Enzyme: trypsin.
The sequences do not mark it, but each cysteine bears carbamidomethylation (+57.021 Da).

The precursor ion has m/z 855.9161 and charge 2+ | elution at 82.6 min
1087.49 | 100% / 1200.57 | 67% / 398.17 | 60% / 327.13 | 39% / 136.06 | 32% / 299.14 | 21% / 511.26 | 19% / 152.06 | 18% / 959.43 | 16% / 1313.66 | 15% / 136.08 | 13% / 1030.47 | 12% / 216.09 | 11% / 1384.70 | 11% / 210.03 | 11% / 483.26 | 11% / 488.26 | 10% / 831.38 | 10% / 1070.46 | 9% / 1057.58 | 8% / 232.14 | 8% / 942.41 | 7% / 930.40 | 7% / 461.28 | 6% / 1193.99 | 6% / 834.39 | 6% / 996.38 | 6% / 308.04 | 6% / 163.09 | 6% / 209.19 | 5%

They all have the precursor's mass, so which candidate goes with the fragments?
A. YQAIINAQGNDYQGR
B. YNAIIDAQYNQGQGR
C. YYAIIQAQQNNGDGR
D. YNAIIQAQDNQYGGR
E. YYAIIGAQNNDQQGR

Best fit: E
Compare the matched b and y ions: 1 for A, 1 for B, 9 for C, 1 for D and 12 for E.

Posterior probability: 99%
Fragment matches:
232.14 → y2 +GR
488.26 → y4 +QQ
831.38 → y7 +NND
959.43 → y8 +Q
1030.47 → y9 +A
1087.49 → y10 +G
1200.57 → y11 +I
1313.66 → y12 +I
1384.70 → y13 +A
327.13 → b2 +YY
398.17 → b3 +A
511.26 → b4 +I
942.41 → y8-NH3
1070.46 → y10-NH3
299.14 → a2
461.28 → int(YAII)
136.08 → Y immonium